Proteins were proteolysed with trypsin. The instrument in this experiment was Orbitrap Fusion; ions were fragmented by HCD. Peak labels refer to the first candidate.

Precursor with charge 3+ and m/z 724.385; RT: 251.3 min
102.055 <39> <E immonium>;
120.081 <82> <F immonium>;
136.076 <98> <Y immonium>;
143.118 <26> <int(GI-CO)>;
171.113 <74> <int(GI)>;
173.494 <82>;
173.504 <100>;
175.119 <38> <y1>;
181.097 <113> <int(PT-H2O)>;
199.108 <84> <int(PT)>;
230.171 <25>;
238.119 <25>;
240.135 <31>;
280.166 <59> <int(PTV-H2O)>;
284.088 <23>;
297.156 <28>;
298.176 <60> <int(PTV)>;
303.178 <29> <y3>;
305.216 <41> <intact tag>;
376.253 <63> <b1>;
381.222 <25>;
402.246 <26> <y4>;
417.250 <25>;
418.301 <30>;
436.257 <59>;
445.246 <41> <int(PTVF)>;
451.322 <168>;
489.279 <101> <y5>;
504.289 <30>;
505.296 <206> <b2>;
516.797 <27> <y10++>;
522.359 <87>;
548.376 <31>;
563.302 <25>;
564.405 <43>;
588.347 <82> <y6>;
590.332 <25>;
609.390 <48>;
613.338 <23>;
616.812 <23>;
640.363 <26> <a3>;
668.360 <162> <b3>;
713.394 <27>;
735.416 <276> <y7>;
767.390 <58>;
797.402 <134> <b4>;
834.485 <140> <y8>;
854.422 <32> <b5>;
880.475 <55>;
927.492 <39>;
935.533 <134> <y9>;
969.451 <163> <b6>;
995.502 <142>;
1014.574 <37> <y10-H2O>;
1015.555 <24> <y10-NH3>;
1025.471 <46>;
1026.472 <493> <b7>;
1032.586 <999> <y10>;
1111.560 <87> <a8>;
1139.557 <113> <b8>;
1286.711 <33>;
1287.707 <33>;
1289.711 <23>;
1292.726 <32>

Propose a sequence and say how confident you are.
[+304.2071]-AEYEGDGIPTVFVSVAGR
Posterior probability: 0.99
Other contenders: nothing close

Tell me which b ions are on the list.
b1, b2, b3, b4, b5, b6, b7 and b8.

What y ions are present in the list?
y1, y3, y4, y5, y6, y7, y8, y9 and y10.

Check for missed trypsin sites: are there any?
There are none.